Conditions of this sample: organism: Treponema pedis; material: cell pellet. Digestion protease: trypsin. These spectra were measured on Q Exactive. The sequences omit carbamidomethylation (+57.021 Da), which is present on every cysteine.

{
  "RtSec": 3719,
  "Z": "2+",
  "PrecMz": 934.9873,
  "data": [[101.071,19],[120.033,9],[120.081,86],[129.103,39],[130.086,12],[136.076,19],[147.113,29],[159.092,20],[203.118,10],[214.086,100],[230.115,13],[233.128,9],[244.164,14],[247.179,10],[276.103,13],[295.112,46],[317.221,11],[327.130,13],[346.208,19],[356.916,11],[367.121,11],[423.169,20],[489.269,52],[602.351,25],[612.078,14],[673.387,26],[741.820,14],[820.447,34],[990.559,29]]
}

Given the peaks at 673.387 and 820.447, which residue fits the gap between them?
Difference 147.060, in line with phenylalanine (F) (residue mass 147.068).

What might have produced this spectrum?
FM[Oxidation]QTNIQGIFAIGDAVK, confident

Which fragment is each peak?
101.071 Q immonium; 120.081 F immonium; 129.103 y1-18; 130.086 y1-17; 147.113 y1; 230.115 internal QT; 276.103 internal M[Oxidation]Q; 295.112 b2; 317.221 y3; 423.169 b3; 489.269 y5; 602.351 y6; 673.387 y7; 820.447 y8; 990.559 y10

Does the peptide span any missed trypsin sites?
Count: 0.

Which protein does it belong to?
Dihydrolipoyl dehydrogenase (lpdA, S5ZZX2, Treponema pedis), residues 283 to 299.

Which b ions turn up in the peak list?
b2 and b3.